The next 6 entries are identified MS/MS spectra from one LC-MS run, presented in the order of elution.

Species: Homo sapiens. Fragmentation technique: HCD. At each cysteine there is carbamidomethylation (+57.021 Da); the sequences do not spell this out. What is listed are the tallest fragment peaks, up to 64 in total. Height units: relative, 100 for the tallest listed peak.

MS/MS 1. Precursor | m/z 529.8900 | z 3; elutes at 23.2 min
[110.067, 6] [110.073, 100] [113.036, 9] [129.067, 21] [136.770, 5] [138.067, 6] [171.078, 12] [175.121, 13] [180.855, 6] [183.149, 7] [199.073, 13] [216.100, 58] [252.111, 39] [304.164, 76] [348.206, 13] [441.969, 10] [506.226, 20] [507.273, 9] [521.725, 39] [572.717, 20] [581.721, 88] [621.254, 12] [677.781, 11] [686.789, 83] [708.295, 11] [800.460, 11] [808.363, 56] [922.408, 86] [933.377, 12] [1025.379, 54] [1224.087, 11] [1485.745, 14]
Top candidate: TNPLHSDDSDSDER
Estimated confidence: 90%
Runners-up: -
What each peak is: 175.121 is y1 | 304.164 is y2 | 506.226 is y4 | 621.254 is y5 | 1025.379 is y9 | 581.721 is y10^2+ | 686.789 is y12^2+ | 216.100 is b2 | 572.717 is y10-H2O^2+ | 677.781 is y12-H2O^2+ | 199.073 is b2-NH3 | 348.206 is int. PLH | 110.073 is imm H

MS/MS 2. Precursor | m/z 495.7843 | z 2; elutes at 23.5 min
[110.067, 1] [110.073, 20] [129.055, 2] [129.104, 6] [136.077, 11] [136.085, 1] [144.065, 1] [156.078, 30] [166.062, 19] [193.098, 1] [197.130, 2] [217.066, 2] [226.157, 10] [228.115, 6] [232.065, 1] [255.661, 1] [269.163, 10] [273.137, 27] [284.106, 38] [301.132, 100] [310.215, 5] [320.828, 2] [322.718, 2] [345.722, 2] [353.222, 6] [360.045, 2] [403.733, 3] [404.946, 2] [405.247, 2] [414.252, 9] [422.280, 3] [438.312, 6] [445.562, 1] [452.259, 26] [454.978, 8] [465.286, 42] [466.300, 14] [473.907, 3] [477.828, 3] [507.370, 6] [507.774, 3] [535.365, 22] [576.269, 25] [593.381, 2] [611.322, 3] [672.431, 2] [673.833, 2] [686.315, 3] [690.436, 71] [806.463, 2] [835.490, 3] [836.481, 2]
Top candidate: YHPKPVLH
Estimated confidence: 99%
Runners-up: -
What each peak is: 156.078 is y1 | 269.163 is y2 | 465.286 is y4 | 593.381 is y5 | 690.436 is y6 | 345.722 is y6^2+ | 414.252 is y7^2+ | 301.132 is b2 | 835.490 is b7 | 273.137 is a2 | 197.130 is int. PV | 226.157 is int. PK | 310.215 is int. PVL | 422.280 is int. PKPV | 438.312 is int. KPVL | 535.365 is int. PKPVL | 110.073 is imm H | 136.077 is imm Y

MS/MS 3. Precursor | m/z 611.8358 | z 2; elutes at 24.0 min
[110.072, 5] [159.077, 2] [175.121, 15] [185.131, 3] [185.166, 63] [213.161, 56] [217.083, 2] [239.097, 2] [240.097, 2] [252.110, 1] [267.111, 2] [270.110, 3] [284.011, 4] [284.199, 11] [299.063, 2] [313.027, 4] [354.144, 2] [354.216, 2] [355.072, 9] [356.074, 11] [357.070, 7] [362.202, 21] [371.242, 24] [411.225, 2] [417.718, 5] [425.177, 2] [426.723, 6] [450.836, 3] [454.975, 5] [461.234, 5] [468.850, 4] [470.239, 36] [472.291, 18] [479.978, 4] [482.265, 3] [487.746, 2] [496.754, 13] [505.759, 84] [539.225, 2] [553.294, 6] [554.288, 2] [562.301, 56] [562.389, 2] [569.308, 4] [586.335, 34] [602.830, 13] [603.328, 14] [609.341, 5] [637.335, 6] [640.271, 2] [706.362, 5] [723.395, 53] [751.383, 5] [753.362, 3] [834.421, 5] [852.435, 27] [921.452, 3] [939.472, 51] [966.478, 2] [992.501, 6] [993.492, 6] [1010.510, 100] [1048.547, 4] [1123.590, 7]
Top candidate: VLASEHNTPVR
Estimated confidence: 99%
Runners-up: -
What each peak is: 175.121 is y1 | 371.242 is y3 | 472.291 is y4 | 586.335 is y5 | 723.395 is y6 | 362.202 is y6^2+ | 426.723 is y7^2+ | 939.472 is y8 | 470.239 is y8^2+ | 1010.510 is y9 | 505.759 is y9^2+ | 1123.590 is y10 | 562.301 is y10^2+ | 213.161 is b2 | 284.199 is b3 | 637.335 is b6 | 751.383 is b7 | 852.435 is b8 | 1048.547 is b10 | 354.216 is y3-NH3 | 569.308 is y5-NH3 | 706.362 is y6-NH3 | 417.718 is y7-H2O^2+ | 921.452 is y8-H2O | 461.234 is y8-H2O^2+ | 992.501 is y9-H2O | 993.492 is y9-NH3 | 496.754 is y9-H2O^2+ | 553.294 is y10-H2O^2+ | 482.265 is b5-H2O | 834.421 is b8-H2O | 185.166 is a2 | 609.341 is a6 | 602.830 is prec-H2O^2+ | 603.328 is prec-NH3^2+ | 159.077 is int. AS | 185.131 is int. LA | 217.083 is int. SE | 252.110 is int. HN | 267.111 is int. EH | 354.144 is int. SEH | 110.072 is imm H

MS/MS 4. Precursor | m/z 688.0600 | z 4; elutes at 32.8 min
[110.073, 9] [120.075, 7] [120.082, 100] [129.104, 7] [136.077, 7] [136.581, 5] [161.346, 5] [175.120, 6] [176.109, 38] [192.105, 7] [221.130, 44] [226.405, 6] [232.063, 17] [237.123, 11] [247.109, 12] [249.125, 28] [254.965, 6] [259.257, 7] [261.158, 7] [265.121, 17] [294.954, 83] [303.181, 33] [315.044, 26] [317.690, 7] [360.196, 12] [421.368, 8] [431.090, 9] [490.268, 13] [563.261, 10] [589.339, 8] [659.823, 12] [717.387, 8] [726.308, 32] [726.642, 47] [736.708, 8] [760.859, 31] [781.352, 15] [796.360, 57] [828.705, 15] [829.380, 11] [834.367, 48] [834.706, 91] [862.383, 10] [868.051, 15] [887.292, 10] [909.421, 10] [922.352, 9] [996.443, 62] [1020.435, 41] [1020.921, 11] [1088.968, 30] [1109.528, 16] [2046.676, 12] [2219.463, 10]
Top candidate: FTNPLHSDDSDSDERNSDGAVTQNK
Estimated confidence: 90%
Runners-up: -
What each peak is: 261.158 is y2 | 490.268 is y4 | 589.339 is y5 | 717.387 is y7 | 659.823 is y12^2+ | 760.859 is y14^2+ | 1020.435 is y19^2+ | 1088.968 is y20^2+ | 726.308 is y20^3+ | 796.360 is y22^3+ | 834.367 is y23^3+ | 868.051 is y24^3+ | 249.125 is b2 | 129.104 is y1-H2O | 237.123 is y4-NH3^2+ | 221.130 is a2 | 110.073 is imm H | 120.082 is imm F | 726.642 is y20^3+ 13C | 834.706 is y23^3+ 13C

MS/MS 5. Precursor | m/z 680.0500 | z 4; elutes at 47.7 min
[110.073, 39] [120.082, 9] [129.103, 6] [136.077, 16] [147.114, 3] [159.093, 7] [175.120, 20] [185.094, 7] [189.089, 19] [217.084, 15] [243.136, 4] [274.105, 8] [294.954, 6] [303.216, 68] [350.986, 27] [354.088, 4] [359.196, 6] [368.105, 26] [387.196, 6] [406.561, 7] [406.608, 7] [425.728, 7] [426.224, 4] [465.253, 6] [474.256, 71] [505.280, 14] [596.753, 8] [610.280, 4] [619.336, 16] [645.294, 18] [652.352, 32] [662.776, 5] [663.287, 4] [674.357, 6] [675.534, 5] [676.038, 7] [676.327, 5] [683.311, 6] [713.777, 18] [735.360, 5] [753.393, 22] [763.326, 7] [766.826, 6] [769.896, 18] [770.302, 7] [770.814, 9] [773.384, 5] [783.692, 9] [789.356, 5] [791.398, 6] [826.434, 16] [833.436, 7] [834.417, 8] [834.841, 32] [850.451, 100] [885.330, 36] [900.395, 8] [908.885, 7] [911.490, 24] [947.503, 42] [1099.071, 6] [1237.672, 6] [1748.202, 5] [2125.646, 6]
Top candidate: DHPAGGIHYEMCIECPPTFSDKR
Estimated confidence: 90%
Runners-up: -
What each peak is: 175.120 is y1 | 303.216 is y2 | 505.280 is y4 | 652.352 is y5 | 753.393 is y6 | 850.451 is y7 | 425.728 is y7^2+ | 947.503 is y8 | 474.256 is y8^2+ | 465.253 is y8-H2O^2+ | 610.280 is y10-NH3^2+ | 243.136 is int. IE | 645.294 is int. PPTFSD | 110.073 is imm H | 120.082 is imm F | 136.077 is imm Y

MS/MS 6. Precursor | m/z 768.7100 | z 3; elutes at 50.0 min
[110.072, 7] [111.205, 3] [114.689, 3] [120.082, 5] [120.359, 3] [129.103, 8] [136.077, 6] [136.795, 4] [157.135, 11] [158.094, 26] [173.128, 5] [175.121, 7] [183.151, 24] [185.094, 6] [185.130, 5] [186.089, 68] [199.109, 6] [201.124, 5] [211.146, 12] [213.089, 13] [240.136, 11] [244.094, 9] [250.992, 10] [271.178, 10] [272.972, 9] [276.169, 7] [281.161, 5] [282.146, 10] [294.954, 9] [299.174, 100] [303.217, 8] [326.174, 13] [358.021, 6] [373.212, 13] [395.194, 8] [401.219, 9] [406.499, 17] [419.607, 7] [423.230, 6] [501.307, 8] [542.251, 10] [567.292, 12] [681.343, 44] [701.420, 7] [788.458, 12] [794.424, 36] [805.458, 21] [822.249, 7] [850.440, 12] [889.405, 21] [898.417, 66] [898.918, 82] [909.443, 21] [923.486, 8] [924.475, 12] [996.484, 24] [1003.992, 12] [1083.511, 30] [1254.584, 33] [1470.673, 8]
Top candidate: NAIPIPDLSEGNSSDINYQTR
Estimated confidence: 90%
Runners-up: -
What each peak is: 175.121 is y1 | 276.169 is y2 | 567.292 is y4 | 681.343 is y5 | 794.424 is y6 | 909.443 is y7 | 996.484 is y8 | 1083.511 is y9 | 542.251 is y9^2+ | 1254.584 is y11 | 1470.673 is y13 | 898.417 is y16^2+ | 186.089 is b2 | 299.174 is b3 | 889.405 is y16-H2O^2+ | 281.161 is b3-H2O | 282.146 is b3-NH3 | 158.094 is a2 | 271.178 is a3 | 157.135 is int. AI-CO | 173.128 is int. LS-CO | 183.151 is int. IP-CO | 185.094 is int. PD-CO | 185.130 is int. AI | 201.124 is int. LS | 211.146 is int. IP | 213.089 is int. PD | 326.174 is int. IPD | 423.230 is int. PIPD | 136.077 is imm Y | 898.918 is y16^2+ 13C